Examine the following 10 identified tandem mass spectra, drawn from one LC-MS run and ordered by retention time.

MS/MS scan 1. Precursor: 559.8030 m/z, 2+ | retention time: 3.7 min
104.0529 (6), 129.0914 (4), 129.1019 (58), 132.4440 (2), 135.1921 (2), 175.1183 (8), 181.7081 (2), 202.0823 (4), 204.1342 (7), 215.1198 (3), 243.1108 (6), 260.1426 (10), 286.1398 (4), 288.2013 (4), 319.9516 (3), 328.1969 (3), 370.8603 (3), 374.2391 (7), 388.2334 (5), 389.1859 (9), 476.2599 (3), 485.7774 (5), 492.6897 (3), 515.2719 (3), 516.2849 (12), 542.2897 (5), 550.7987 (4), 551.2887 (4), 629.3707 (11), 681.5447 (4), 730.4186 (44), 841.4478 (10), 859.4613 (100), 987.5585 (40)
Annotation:
y1: 175.1183
y3: 388.2334
y4: 516.2849
y5: 629.3707
y6: 730.4186
y7: 859.4613
y8: 987.5585
b2: 260.1426
b3: 389.1859
y7-H2O: 841.4478
parent-H2O++: 550.7987
parent-NH3++: 551.2887
M immonium: 104.0529
Likeliest peptide: MKETLQNVR
How sure: 0.99

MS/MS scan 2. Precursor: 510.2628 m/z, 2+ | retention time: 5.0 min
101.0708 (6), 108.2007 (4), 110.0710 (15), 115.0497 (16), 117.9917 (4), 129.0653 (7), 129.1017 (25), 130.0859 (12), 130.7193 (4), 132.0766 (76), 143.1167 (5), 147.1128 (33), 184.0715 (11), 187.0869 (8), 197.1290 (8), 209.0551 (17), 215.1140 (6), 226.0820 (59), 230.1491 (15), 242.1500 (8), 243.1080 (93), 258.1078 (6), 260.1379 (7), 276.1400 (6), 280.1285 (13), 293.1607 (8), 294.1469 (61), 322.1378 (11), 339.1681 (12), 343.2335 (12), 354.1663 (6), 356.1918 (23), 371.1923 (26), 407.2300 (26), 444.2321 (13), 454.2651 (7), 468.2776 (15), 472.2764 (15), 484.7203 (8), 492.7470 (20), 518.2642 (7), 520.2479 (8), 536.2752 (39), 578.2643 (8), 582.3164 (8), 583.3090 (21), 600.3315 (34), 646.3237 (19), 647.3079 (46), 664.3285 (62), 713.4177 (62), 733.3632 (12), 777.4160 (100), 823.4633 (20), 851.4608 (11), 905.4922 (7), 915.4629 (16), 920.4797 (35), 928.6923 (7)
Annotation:
y1: 147.1128
y2: 294.1469
y3: 407.2300
y4: 536.2752
y5: 664.3285
y6: 777.4160
b2: 243.1080
b3: 356.1918
y1-H2O: 129.1017
y1-NH3: 130.0859
y2-CH4SO: 230.1491
y3-CH4SO: 343.2335
y4-CH4SO: 472.2764
y4-H2O: 518.2642
y5-CH4SO: 600.3315
y5-H2O: 646.3237
y5-NH3: 647.3079
y6-CH4SO: 713.4177
y7-H2O++: 444.2321
b2-NH3: 226.0820
b3-NH3: 339.1681
a2: 215.1140
internal QL: 242.1500
internal QE: 258.1078
internal LQE: 371.1923
Q immonium: 101.0708
Likeliest peptide: NQLQEIM(+15.99)K
How sure: 0.99

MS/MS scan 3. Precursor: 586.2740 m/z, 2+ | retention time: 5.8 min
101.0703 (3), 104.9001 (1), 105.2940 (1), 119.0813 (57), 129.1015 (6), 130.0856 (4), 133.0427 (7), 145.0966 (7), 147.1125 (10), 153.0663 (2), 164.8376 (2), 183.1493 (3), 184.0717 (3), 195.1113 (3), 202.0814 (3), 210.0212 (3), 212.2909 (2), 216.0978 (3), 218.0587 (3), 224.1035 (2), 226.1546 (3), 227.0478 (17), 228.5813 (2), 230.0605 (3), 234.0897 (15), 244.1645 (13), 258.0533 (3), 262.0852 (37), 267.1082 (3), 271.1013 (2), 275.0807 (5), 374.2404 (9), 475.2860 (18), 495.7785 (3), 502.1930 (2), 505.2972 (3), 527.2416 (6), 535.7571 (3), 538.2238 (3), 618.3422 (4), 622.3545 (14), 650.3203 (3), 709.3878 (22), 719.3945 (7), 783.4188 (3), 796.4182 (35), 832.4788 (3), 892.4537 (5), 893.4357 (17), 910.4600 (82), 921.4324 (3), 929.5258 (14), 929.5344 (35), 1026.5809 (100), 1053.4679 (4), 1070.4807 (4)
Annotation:
y1: 147.1125
y3: 374.2404
y4: 475.2860
y5: 622.3545
y6: 709.3878
y7: 796.4182
y8: 910.4600
b2: 262.0852
y1-H2O: 129.1015
y1-NH3: 130.0856
y8-H2O: 892.4537
y8-NH3: 893.4357
y9-NH3: 1053.4679
y9-NH3++: 527.2416
a2: 234.0897
internal NS-H2O: 184.0717
internal NS: 202.0814
internal TN: 216.0978
internal C(+57.02)N: 275.0807
C(cam) immonium: 133.0427
Likeliest peptide: TC(+57.02)NSSFTNLK
How sure: 0.99

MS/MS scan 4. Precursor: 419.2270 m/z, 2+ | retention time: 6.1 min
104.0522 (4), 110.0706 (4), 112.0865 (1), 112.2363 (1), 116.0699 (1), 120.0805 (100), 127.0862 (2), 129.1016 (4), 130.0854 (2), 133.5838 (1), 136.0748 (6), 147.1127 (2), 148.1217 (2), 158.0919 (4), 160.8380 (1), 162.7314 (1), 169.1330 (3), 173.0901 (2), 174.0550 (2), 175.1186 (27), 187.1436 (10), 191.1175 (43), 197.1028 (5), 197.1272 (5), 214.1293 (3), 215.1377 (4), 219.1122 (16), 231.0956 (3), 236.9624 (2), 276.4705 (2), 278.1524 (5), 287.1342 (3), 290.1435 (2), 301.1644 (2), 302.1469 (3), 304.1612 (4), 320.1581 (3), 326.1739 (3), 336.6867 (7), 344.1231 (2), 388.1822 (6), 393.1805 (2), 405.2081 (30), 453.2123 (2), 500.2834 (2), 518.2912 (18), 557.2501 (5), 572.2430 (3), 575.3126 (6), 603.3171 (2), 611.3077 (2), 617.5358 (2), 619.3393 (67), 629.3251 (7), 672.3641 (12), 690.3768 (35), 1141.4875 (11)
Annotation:
y1: 175.1186
y2: 304.1612
y3: 405.2081
y4: 518.2912
y5: 619.3393
y6: 690.3768
b2: 219.1122
b3: 320.1581
y1-NH3: 158.0919
y2-NH3: 287.1342
y3-NH3: 388.1822
y4-H2O: 500.2834
y5-H2O++: 301.1644
y6-H2O: 672.3641
y6-H2O++: 336.6867
b3-H2O: 302.1469
a2: 191.1175
internal AT: 173.0901
internal TL-CO: 187.1436
internal TL-H2O: 197.1272
internal TL: 215.1377
internal TE: 231.0956
R-NH3 immonium: 112.0865
F immonium: 120.0805
Likeliest peptide: FATLTER
How sure: 0.99

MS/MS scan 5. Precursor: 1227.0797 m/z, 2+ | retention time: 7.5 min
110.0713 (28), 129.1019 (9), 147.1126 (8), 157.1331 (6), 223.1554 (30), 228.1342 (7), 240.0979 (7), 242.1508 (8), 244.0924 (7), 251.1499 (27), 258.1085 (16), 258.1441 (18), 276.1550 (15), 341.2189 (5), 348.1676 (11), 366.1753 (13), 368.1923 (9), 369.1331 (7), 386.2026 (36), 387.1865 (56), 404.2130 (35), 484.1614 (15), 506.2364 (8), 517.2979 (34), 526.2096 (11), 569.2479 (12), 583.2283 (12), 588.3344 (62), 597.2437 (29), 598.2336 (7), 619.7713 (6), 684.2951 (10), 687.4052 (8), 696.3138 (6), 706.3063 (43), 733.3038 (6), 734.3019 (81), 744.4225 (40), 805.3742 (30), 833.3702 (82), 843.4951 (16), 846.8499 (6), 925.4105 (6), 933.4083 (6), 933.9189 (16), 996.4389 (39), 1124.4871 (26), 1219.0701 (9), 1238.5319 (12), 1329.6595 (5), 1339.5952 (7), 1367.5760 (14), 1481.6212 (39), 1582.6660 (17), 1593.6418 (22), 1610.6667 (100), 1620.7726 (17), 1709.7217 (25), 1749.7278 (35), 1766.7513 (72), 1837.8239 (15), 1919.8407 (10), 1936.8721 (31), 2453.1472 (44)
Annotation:
y1: 147.1126
y2: 276.1550
y3: 404.2130
y4: 517.2979
y5: 588.3344
y6: 687.4052
y7: 744.4225
y8: 843.4951
y12: 1329.6595
y14: 1620.7726
b2: 251.1499
b3: 366.1753
b4: 526.2096
b5: 597.2437
b6: 734.3019
b7: 833.3702
b8: 996.4389
b9: 1124.4871
b10: 1238.5319
b10++: 619.7713
b11: 1367.5760
b11++: 684.2951
b12: 1481.6212
b13: 1610.6667
b14: 1709.7217
b15: 1766.7513
b16++: 933.4083
b17: 1936.8721
y1-H2O: 129.1019
y2-H2O: 258.1441
y3-H2O: 386.2026
y3-NH3: 387.1865
b3-H2O: 348.1676
b13-NH3: 1593.6418
b14-NH3++: 846.8499
b15-NH3: 1749.7278
b17-NH3: 1919.8407
a2: 223.1554
a5: 569.2479
a6: 706.3063
a7: 805.3742
a13: 1582.6660
parent: 2453.1472
internal GVA: 228.1342
internal QE-H2O: 240.0979
internal IQ: 242.1508
internal NE: 244.0924
internal QE: 258.1085
internal GVAI: 341.2189
internal C(+57.02)AH: 369.1331
internal DC(+57.02)AH: 484.1614
H immonium: 110.0713
Likeliest peptide: HIDC(+57.02)AHVYQNENEVGVAIQEK
How sure: 0.99

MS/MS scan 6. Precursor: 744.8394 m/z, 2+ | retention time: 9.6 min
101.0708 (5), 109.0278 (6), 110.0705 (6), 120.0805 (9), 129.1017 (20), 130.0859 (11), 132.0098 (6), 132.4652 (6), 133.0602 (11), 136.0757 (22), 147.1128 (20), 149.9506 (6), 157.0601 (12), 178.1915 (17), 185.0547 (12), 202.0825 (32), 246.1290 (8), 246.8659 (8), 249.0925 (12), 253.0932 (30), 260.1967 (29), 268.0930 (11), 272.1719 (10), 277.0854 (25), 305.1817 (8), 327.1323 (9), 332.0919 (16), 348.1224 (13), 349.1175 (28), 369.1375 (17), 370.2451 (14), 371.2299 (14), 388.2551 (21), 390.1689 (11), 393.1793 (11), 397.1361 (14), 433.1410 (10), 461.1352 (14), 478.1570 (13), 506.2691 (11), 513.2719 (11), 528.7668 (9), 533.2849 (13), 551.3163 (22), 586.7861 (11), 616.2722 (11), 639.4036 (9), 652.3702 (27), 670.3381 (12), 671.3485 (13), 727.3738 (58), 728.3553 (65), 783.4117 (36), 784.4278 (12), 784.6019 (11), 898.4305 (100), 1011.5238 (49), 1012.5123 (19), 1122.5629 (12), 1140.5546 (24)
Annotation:
y1: 147.1128
y2: 260.1967
y3: 388.2551
y4: 551.3163
y5: 652.3702
y6: 783.4117
y7: 898.4305
y8: 1011.5238
y8++: 506.2691
y9: 1140.5546
b2: 202.0825
b3: 349.1175
b4: 478.1570
y1-H2O: 129.1017
y1-NH3: 130.0859
y3-H2O: 370.2451
y3-NH3: 371.2299
y9-H2O: 1122.5629
b2-NH3: 185.0547
b3-NH3: 332.0919
b4-NH3: 461.1352
internal M(+15.99)E-CO: 249.0925
internal M(+15.99)E: 277.0854
internal DMT: 348.1224
internal M(+15.99)EI: 390.1689
internal TYQ: 393.1793
Q immonium: 101.0708
Y immonium: 136.0757
Likeliest peptide: SNM(+15.99)EIDMTYQLK
How sure: 0.99

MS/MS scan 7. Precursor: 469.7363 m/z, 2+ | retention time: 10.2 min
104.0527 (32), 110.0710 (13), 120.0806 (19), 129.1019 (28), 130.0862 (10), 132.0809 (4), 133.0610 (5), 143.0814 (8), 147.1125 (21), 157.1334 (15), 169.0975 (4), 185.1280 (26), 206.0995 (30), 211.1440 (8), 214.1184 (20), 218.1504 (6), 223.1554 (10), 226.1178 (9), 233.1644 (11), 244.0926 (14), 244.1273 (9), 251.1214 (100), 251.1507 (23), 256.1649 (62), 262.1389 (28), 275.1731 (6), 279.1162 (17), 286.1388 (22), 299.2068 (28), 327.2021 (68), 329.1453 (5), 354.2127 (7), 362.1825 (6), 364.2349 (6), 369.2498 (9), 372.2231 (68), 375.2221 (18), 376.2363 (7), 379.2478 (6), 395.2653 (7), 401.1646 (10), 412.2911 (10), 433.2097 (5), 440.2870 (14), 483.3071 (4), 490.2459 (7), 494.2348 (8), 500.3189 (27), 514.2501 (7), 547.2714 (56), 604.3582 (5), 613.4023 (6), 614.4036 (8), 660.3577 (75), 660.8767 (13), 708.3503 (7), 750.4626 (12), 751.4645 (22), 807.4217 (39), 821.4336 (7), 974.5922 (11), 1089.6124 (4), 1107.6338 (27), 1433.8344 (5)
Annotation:
y1: 147.1125
y2: 262.1389
y3: 375.2221
y4: 490.2459
y5: 547.2714
y6: 660.3577
y7: 807.4217
b2: 279.1162
y1-H2O: 129.1019
y1-NH3: 130.0862
y2-H2O: 244.1273
a2: 251.1214
internal IGD: 286.1388
internal GDLD: 401.1646
internal FIGD: 433.2097
M immonium: 104.0527
F immonium: 120.0806
Likeliest peptide: MFIGDLDK
How sure: 0.99

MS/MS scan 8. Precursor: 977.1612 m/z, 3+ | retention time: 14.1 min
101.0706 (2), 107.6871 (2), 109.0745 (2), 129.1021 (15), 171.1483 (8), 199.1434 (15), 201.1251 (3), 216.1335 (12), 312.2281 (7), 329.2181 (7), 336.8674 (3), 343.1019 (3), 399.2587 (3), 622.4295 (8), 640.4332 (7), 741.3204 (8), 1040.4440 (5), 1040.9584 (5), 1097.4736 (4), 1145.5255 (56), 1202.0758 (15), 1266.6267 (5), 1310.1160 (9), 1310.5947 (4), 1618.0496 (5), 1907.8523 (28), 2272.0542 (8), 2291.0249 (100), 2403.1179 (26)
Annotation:
y6: 741.3204
y16: 1907.8523
y18++: 1040.4440
y20++: 1145.5255
y21: 2403.1179
y21++: 1202.0758
b2: 199.1434
b3: 312.2281
b4: 399.2587
b6: 640.4332
y20-H2O: 2272.0542
b6-H2O: 622.4295
a2: 171.1483
internal LS: 201.1251
internal SK: 216.1335
internal LSK: 329.2181
Q immonium: 101.0706
Likeliest peptide: VVLSKLPIGDVATQYFADRDMFC(+57.02)AGR
How sure: 0.90

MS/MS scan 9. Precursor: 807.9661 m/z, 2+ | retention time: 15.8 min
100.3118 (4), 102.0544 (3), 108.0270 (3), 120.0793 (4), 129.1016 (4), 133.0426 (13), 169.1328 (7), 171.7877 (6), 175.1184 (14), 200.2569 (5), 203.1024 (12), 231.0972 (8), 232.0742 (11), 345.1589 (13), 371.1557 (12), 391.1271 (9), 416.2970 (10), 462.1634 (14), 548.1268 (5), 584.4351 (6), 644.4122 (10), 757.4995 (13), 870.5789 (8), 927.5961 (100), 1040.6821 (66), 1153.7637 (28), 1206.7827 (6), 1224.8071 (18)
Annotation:
y1: 175.1184
y3: 416.2970
y5: 644.4122
y7: 870.5789
y8: 927.5961
y9: 1040.6821
y10: 1153.7637
y11: 1224.8071
b2: 231.0972
b3: 391.1271
b4: 462.1634
y11-H2O: 1206.7827
a2: 203.1024
internal C(+57.02)A: 232.0742
internal C(+57.02)AL: 345.1589
E immonium: 102.0544
C(cam) immonium: 133.0426
Likeliest peptide: TEC(+57.02)ALLGLLLDLKR
How sure: 0.99

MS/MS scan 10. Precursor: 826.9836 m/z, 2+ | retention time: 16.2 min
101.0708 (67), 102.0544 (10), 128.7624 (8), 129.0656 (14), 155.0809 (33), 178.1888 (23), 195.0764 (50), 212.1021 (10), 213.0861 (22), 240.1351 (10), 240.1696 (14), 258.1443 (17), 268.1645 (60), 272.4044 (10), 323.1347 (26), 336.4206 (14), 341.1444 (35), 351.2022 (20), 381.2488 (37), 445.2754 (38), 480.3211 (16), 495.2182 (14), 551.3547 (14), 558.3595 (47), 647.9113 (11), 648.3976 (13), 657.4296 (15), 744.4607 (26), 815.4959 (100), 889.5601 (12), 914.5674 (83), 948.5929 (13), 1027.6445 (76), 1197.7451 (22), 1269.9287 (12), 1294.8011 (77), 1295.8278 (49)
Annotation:
y4: 445.2754
y5: 558.3595
y6: 657.4296
y7: 744.4607
y8: 815.4959
y9: 914.5674
y10: 1027.6445
y12: 1197.7451
y13: 1294.8011
y13++: 647.9113
y2-NH3: 258.1443
b2-H2O: 213.0861
b3-H2O: 341.1444
b5-H2O: 495.2182
a1: 102.0544
internal PG: 155.0809
internal PGL: 268.1645
internal PGLL: 381.2488
internal PGLLVA: 551.3547
Q immonium: 101.0708
Likeliest peptide: ETQPGLLVASVLGLQK
How sure: 0.99

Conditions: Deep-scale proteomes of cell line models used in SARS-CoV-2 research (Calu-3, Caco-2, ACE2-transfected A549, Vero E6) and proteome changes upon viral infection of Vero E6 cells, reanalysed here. The digesting enzyme was trypsin. Instrument for these spectra: Orbitrap Fusion Lumos.